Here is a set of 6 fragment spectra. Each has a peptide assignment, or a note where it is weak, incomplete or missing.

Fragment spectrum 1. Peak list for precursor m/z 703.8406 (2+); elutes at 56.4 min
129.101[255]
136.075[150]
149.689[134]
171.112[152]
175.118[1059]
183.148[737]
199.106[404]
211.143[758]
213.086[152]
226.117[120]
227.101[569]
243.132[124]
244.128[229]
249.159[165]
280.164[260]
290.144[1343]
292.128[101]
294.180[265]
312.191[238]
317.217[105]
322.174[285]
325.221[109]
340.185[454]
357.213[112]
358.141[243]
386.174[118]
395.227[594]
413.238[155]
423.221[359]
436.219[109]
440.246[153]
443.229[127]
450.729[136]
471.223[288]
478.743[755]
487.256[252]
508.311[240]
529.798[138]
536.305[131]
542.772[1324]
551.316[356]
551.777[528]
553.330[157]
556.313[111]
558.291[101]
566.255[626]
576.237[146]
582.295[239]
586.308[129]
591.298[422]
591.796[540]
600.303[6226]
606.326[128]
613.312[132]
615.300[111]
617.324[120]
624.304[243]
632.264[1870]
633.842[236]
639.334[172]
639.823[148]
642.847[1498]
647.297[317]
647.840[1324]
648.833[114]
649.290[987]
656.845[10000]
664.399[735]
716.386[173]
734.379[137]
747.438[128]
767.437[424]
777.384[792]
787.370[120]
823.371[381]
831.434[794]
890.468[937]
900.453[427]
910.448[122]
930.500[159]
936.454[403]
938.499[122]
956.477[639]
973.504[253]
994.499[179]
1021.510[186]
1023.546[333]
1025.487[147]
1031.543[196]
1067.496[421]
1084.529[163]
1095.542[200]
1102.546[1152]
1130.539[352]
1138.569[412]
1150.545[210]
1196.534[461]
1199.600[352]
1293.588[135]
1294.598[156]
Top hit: unassigned
Neutral mass: 1405.667 Da

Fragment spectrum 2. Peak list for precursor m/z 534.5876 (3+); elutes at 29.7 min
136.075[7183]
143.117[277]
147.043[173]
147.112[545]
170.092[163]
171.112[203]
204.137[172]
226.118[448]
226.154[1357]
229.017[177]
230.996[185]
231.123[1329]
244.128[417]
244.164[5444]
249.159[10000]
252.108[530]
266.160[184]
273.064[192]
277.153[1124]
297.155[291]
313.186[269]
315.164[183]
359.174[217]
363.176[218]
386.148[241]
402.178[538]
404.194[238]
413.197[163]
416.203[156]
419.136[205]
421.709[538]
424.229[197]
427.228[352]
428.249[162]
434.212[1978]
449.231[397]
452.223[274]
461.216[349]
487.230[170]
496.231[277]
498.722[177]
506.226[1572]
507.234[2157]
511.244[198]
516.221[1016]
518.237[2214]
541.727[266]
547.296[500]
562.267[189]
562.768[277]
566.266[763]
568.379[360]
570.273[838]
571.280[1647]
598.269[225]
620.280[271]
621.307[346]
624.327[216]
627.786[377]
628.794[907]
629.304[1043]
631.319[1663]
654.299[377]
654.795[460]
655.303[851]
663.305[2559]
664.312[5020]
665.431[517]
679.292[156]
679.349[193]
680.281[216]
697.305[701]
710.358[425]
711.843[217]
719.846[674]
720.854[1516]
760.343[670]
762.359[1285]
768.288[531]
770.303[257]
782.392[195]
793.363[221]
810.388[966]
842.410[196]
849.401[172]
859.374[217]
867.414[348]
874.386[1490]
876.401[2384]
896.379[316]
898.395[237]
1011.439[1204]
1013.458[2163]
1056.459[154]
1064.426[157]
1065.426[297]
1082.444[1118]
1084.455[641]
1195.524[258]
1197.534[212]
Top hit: no peptide assigned
Neutral mass: 1600.741 Da

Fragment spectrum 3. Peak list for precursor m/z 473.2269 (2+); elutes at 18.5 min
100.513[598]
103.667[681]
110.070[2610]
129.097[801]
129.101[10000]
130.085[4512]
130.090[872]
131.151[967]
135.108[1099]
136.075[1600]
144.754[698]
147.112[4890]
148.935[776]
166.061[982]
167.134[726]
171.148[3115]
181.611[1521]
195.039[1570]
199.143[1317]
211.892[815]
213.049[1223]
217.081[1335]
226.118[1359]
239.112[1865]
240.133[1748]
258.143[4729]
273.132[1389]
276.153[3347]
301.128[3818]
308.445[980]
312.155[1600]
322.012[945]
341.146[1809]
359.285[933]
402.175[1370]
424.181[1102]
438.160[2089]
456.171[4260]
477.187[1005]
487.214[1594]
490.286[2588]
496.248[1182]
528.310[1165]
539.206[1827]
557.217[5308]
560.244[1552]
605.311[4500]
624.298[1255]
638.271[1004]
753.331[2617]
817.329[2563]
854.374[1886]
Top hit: D(-18.01)DKDTIEK [about even, 45%]; alternatively DD(-18.01)KDTIEK [about even, 45%]
Neutral mass: 944.439 Da
Matched peaks (top candidate): 147.112 y1; 276.153 y2; 490.286 y4; 605.311 y5; 213.049 b2; 341.146 b3; 456.171 b4; 557.217 b5; 129.101 y1-18; 130.085 y1-17; 258.143 y2-18; 195.039 b2-18; 438.160 b4-18; 539.206 b5-18; 217.081 int DT

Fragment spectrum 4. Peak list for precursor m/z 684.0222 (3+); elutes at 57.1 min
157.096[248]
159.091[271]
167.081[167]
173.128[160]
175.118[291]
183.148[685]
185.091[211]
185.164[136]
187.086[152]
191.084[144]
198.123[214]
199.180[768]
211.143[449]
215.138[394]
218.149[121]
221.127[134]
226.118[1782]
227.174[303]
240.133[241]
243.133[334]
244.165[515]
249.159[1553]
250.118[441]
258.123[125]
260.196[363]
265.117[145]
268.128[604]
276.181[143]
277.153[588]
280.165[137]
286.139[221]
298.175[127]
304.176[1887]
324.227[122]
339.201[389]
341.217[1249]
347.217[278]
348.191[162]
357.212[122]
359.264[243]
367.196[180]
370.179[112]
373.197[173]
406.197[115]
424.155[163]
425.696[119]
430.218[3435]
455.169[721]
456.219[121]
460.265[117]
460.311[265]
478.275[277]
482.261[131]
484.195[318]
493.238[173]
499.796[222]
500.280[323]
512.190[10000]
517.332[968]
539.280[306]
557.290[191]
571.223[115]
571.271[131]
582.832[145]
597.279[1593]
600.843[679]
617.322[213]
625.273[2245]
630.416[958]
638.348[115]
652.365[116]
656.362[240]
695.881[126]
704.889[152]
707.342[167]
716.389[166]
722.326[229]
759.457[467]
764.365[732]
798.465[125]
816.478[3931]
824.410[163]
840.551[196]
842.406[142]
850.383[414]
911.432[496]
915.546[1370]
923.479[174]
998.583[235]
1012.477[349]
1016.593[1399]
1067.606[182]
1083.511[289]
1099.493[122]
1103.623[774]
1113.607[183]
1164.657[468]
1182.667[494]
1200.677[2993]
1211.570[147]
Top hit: RFC(+47.98)GLPQPSTVGELGTVLK [highly likely, 90%]
Intensity explained: 67%
Bond coverage: 16 of 18
Neutral mass: 2049.045 Da
Matched peaks: 260.196 y2; 359.264 y3; 460.311 y4; 517.332 y5; 630.416 y6; 759.457 y7; 816.478 y8; 915.546 y9; 1016.593 y10; 1103.623 y11; 1200.677 y12; 600.843 y12(2+); 304.176 b2; 455.169 b3; 512.190 b4; 625.273 b5; 722.326 b6; 850.383 b7; 425.696 b7(2+); 998.583 y10-18; 499.796 y10-18(2+); 1182.667 y12-18; 656.362 y13-17(2+); 704.889 y14-17(2+); 276.181 a2; 484.195 a4; 597.279 a5; 157.096 int VG; 167.081 int PS-18; 183.148 int LP-28; 185.091 int PS; 198.123 int PQ-28; 211.143 int LP; 215.138 int EL-28; 226.118 int PQ; 243.133 int EL; 268.128 int PST-18; 286.139 int PST; 339.201 int LPQ; 571.271 int PSTVGE

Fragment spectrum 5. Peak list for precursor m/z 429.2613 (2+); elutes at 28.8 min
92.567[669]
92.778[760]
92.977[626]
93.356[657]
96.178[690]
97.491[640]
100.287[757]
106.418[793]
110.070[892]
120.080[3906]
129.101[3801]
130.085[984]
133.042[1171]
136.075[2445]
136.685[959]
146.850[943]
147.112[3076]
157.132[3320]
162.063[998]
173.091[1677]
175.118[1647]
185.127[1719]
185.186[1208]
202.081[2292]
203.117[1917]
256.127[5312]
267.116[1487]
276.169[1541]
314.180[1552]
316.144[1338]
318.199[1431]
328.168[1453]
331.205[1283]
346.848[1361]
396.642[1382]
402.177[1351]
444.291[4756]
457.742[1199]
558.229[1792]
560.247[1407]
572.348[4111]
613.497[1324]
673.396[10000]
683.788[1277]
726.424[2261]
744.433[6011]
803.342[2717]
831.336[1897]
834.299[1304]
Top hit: LATQLK(+27.99)R [highly likely, 90%]
Intensity explained: 37%
Bond coverage: 6 of 6
Neutral mass: 856.508 Da
Matched peaks: 175.118 y1; 331.205 y2; 444.291 y3; 572.348 y4; 673.396 y5; 744.433 y6; 185.127 b2; 314.180 y2-17; 726.424 y6-18; 157.132 a2

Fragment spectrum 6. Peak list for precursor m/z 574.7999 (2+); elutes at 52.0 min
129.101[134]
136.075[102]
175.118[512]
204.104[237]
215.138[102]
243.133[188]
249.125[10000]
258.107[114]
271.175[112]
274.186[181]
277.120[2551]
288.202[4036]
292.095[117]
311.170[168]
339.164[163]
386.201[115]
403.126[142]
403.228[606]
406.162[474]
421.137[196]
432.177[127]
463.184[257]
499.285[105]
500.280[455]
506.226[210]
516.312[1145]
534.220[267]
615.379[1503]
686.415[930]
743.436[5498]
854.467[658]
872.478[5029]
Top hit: LM(+31.99)EQLQVQK [less likely, 35%]
Neutral mass: 1147.585 Da
Matched peaks: 615.379 y5; 743.436 y6; 872.478 y7; 277.120 b2; 406.162 b3; 534.220 b4; 129.101 y1-18; 854.467 y7-18; 249.125 a2; 506.226 a4; 258.107 int EQ; 403.126 int M(+31.99)EQ-18; 421.137 int M(+31.99)EQ

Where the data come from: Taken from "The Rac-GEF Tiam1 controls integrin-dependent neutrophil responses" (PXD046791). The analysed material came from Mus musculus. The study asks how the Rac-GEF Tiam1 controls neutrophil adhesion, migration and effector responses. Proteins binding nucleotide-free GST-Rac1-G15A were pulled down from fMLP-stimulated wild type and Tiam1 knockout mouse neutrophils and identified by mass spectrometry. Conditions of this sample: material: neutrophils; treatment: fMLP; bait GST-Rac1-G15A; extract: GST-Rac1-G15A pull-down, high-pH reversed-phase fractions. Protein cleavage by trypsin. Mass spectrometer: Orbitrap Fusion Lumos. Fragmentation method: HCD.